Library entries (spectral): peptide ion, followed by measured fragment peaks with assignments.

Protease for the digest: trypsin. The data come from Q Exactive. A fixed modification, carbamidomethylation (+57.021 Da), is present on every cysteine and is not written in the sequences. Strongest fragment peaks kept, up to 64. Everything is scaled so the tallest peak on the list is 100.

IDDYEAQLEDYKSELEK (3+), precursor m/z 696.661
147.113 73 y1
159.092 38
167.082 10
171.149 34
172.301 12
173.129 10
175.119 31
183.077 16
183.113 52
185.092 14
195.076 11
197.129 27
199.144 32
200.103 44
200.139 27
201.087 12
201.123 100 a2
204.942 20
204.948 78
213.087 43
215.139 28
227.102 12
229.118 65 b2
231.061 11
231.098 13
240.134 13
241.082 11
243.134 11
244.165 13
251.102 100
258.145 31 y2-H2O
259.092 34
276.156 16 y2
279.098 44
293.113 31
311.135 14 internal-EAQ-H2O
313.187 25 internal-AQL
325.187 14
329.145 28 internal-EAQ
342.129 17
344.145 75 b3
360.191 12
364.150 36 internal-YEA
389.239 16 y3
391.233 10
394.124 31 internal-DDY
408.140 28 internal-DYE
479.176 10 internal-DYEA
488.286 96
523.167 31 internal-DDYE
568.345 43
594.204 15
605.314 49 y5
674.365 16
733.409 27 y6
750.366 11
849.445 43
896.469 43 y7
942.465 13
1011.500 62 y8
1140.541 59 y9
1253.628 66 y10
1381.680 13 y11
1453.721 12
Confidence: 99%

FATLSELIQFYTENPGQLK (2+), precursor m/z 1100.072
153.775 11
157.408 12
160.126 10
161.147 11
167.972 10
172.297 10
182.744 10
197.869 10
199.691 10
215.139 14
219.113 18 b2
221.691 12
230.617 11
243.134 11
249.073 11
283.140 20 internal-PGQ
302.150 17 b3-H2O
304.343 50
312.155 18 internal-LSE-H2O
320.160 39 b3
330.166 23 internal-LSE
384.337 10
387.237 16
415.233 11 b4-H2O
424.427 13
443.249 12 internal-LSEL
447.011 12
510.903 11
524.315 10
542.329 100 y5
632.312 12
644.792 12
655.938 11
656.372 40 y6
699.745 13
706.493 10
733.842 19
763.406 13
886.462 13 y8
1049.525 18 y9
1137.466 14
1196.591 20 y10
1324.654 19 y11
1325.650 47
1437.734 18 y12
1690.196 12
2134.394 12
Confidence: 99%

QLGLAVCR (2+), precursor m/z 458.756
69.071 2
70.066 14
72.082 19 immonium V
74.061 2
83.061 2
84.045 5 immonium Q-NH3
84.082 12
86.097 100 immonium L/I
87.056 3
88.040 1
101.072 5 a1
102.056 3
104.053 5
110.072 6
116.071 2
120.081 14
129.066 3
129.103 13
130.087 6
136.076 8
141.066 2
143.118 5 internal-LG-CO
147.113 10
158.093 2 y1-NH3
169.134 14
171.113 2 internal-LG
173.129 18
175.119 8 y1
183.113 3
185.165 3
196.145 11
197.129 10
200.140 3
201.124 9
214.155 8 a2
217.137 9
218.150 2
224.140 4 b2-H2O
225.124 2 b2-NH3
228.135 2
229.119 3
234.145 2
242.150 3 b2
244.166 3
249.160 2
318.123 3 y2-NH3
335.150 3 y2
335.192 1
367.235 2
434.218 6 y3
505.256 14 y4
525.235 2
618.340 2 y5
672.303 4
675.362 16 y6
803.345 1
803.455 2
Confidence: 99%

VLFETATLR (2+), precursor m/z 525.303
73.085 1
74.061 1 immonium T
84.045 4 immonium E-H2O
84.081 5
86.097 97 immonium L/I
101.071 2
102.056 6 immonium E
104.053 2
110.072 3
112.087 2 immonium R-NH3
120.081 54 immonium F
129.102 6
130.086 2
136.076 4
143.118 2
147.113 4
158.092 2 y1-NH3
159.092 2
168.077 3
169.061 1
171.113 1
173.129 4
175.119 17 y1
183.113 2
185.165 100 a2
186.088 2
186.091 1
201.123 3
213.160 42 b2
215.139 2 internal-TL
233.165 14 internal-LF-CO
243.134 1
249.123 15 internal-FE-CO
254.150 2
256.129 1
260.197 2
261.160 5 internal-LF
271.177 2 y2-NH3
277.118 12 internal-FE
282.145 1
288.203 2 y2
289.162 2
315.207 3
360.155 2 internal-FET-H2O
360.228 2 b3
372.224 2 y3-NH3
378.166 2 internal-FET
389.251 5 y3
460.288 10 y4
517.310 1
543.325 1 y5-H2O
549.315 2
550.319 3
561.336 37 y5
620.352 2
621.355 4
672.369 7 y6-H2O
690.378 34 y6
750.398 2
793.421 2
819.436 4 y7-H2O
837.447 72 y7
950.530 6 y8
Confidence: 99%

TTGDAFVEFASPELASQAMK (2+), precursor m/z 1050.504
147.113 12 y1
172.291 14
180.733 11
181.097 15
184.721 12
185.093 15 b2-H2O
194.643 10
195.991 12
198.088 11
202.202 18
206.633 13
206.666 12
219.113 18 internal-AF
229.118 18 internal-VE
239.114 14
264.061 11
278.153 15 y2
284.140 24
294.182 14
304.330 66
349.191 14 y3
358.173 13 internal-ASQA
370.287 12
372.173 11
375.151 17 b4
383.157 11
387.259 12
392.885 11
393.652 11
401.192 12
417.174 15
428.177 41 b5-H2O
436.875 11
446.188 14 b5
487.266 23
564.282 47 y5
575.246 24 b6-H2O
593.258 14 b6
635.318 16 y6
663.347 12
670.415 17
685.705 12
728.326 12
748.403 13 y7
830.600 11
839.386 11
974.499 100 y9
1029.136 12
1055.532 13
1061.530 72 y10
1131.368 13
1132.565 26 y11
1279.633 64 y12
1282.683 13
1384.136 13
1408.679 84 y13
1507.744 48 y14
1558.212 13
Confidence: 99%

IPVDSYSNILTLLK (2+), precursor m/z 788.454
111.760 8
113.735 10
120.081 44
120.765 8
122.046 9
122.290 9
129.103 39 y1-H2O
129.410 9
130.086 19 y1-NH3
131.685 10
136.076 18 immonium Y
139.238 9
147.113 40 y1
148.883 11
159.092 11
162.424 8
169.134 100
169.137 9
172.282 8
172.288 11
175.119 14
181.246 9
183.149 18 a2
197.129 55
203.765 88
203.772 84
203.777 18
203.782 15
203.787 13
203.792 19
203.796 36
203.800 32
203.804 18
211.144 44 b2
215.139 16
217.137 9
226.119 10
229.129 10
235.900 11
242.176 9
260.197 18 y2
304.343 35
312.156 47 internal-PVD
333.480 11
339.203 11
399.188 12 internal-PVDS
456.172 13
474.328 15 y4
511.276 9
587.413 10 y5
814.539 12 y7
876.410 10 b8
911.960 12
924.971 10
1064.637 15 y9
1142.511 10
1151.666 18 y10
1162.355 11
1248.301 15
1266.690 62 y11
1274.656 10
1365.765 37 y12
1628.002 10
Confidence: 99%